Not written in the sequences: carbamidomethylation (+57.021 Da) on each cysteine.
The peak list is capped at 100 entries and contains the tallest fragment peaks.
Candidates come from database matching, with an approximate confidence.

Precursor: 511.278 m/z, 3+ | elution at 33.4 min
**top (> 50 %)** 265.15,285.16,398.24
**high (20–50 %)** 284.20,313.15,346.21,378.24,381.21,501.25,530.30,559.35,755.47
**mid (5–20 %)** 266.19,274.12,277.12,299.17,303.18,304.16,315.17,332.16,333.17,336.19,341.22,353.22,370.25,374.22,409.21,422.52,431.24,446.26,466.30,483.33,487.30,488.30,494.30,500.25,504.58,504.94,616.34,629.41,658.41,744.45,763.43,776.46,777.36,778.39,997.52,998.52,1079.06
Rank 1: LGMQAFEPVLIEGK (0.90)
Modified residues: none
Chemical formula: C70H114N16O20S
Calculated monoisotopic mass: 1530.8116 Da
Explained intensity: 19%
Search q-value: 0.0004
Taxon: Myxococcus xanthus
Matched peaks: 315.17 = y3-H2O; 333.17 = y3; 378.24 = y7++; 446.26 = y4; 501.25 = b5; 559.35 = y5; 658.41 = y6; 755.47 = y7; 777.36 = b7

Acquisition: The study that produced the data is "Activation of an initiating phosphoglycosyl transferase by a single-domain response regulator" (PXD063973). The sample comes from Myxococcus xanthus DK 1622. Recorded for this sample: strain: DK1622 background; material: cells. Protease used: trypsin. The fragmentation method was HCD, and the measurements were made on Orbitrap Exploris 480.